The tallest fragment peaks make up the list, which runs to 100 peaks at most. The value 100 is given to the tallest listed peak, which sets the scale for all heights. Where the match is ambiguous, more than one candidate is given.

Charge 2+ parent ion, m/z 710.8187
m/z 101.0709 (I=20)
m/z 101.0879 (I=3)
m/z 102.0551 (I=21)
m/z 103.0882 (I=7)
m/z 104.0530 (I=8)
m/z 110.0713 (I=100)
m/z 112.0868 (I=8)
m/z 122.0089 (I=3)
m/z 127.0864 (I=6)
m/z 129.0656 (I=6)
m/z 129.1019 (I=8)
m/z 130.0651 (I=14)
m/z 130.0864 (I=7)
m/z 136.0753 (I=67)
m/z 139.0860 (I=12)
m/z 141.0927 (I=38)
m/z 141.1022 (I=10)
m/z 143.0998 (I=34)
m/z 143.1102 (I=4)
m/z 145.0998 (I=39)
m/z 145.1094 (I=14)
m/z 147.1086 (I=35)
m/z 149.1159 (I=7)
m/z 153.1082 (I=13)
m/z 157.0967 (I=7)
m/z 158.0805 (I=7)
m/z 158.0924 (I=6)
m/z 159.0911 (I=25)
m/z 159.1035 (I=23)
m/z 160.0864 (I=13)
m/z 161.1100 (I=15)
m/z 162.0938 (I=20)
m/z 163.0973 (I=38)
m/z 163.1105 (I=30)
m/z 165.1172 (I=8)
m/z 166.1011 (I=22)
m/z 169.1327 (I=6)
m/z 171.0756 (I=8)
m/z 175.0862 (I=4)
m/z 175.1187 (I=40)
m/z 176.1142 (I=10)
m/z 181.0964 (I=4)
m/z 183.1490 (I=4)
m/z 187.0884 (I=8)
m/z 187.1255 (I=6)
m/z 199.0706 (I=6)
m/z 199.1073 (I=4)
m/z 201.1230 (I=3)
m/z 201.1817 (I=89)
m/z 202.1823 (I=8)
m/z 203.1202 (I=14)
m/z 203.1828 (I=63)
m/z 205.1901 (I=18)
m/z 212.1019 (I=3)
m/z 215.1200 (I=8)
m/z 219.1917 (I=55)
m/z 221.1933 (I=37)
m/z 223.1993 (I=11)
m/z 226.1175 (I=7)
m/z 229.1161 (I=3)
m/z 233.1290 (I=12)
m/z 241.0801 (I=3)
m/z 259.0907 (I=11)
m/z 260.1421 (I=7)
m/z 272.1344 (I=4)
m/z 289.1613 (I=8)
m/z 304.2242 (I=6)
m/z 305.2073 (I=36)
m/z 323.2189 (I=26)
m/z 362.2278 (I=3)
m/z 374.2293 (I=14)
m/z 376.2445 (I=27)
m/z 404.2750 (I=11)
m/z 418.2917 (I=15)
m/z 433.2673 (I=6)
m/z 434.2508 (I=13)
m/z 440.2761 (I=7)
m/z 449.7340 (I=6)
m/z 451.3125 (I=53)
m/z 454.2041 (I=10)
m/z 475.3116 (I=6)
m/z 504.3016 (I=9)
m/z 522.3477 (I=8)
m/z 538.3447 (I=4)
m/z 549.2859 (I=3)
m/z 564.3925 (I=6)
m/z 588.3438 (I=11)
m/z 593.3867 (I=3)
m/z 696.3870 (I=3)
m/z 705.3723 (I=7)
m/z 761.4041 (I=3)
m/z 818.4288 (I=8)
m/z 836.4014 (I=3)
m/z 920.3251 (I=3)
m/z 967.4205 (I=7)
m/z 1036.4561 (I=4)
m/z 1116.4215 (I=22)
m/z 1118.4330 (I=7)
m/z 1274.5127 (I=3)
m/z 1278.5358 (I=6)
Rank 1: (+304.21)-C(+45.99)C(+45.99)TESLVNR (confidence 90%)
Mods: an iTRAQ 8-plex tag on the N-terminus, methylthio (MMTS) blocking on C1 and methylthio (MMTS) blocking on C2; Molecular formula: C48[13C]7H97N16[15N]O18S4; Theoretical neutral mass: 1419.6286 Da; Precursor mass error: -4.0 ppm; Bond coverage: 6 of 8; Neutral mass: 1419.623 Da; Stretches of unproven order: T3-E4, L6-V7
Peak assignments: 102.0551 (Imm-E) | 112.0868 (Imm-R-NH3) | 158.0924 (y1-NH3+) | 175.1187 (y1+) | 272.1344 (y2-NH3+) | 289.1613 (y2+) | 454.2041 (b1+) | 588.3438 (y5+) | 818.4288 (y7+) | 920.3251 (b5+) | 967.4205 (y8+)

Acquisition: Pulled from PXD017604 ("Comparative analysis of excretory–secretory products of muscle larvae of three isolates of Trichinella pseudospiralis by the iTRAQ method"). The sample was obtained from Trichinella pseudospiralis. Excretory-secretory products of muscle larvae from three geographic isolates of Trichinella pseudospiralis (Russia, USA, Australia) were compared by iTRAQ-based quantitative proteomics. Each isolate was labelled with two iTRAQ channels, and all six were pooled, so every run holds all isolates. The proteins had been digested by trypsin. Run on Q Exactive.